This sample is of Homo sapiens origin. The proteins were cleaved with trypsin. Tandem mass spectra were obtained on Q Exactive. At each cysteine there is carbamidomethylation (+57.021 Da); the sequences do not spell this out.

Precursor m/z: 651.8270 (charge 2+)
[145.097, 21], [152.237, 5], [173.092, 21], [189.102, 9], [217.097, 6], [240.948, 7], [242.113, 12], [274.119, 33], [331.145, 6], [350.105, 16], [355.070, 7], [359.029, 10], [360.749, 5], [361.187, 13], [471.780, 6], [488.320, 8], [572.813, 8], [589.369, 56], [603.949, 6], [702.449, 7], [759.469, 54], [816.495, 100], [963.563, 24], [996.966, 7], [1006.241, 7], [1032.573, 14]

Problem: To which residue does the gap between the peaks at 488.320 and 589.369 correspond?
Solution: The gap amounts to 101.049; the matching residue is threonine (T) at residue mass 101.048.

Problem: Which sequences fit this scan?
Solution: TAS[Phospho]FGGITVLTR
Est. probability: 98%

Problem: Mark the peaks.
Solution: 816.495 [y8+], 589.369 [y5+], 759.469 [y7+], 963.563 [y9+], 145.097 [a2+], 173.092 [b2+], 1032.573 [y10-H3PO4+], 242.113 [b3-H3PO4+], 488.320 [y4+], 702.449 [y6+]

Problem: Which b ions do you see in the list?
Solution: b2.

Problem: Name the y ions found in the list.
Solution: y4, y5, y6, y7, y8 and y9.

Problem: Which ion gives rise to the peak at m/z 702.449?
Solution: That peak, m/z 702.449, is y6+: the last 6 residues (ITVLTR), charge 1+.

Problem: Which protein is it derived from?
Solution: cAMP-regulated phosphoprotein 21 (ARPP21, Q9UBL0), residues 381 to 392.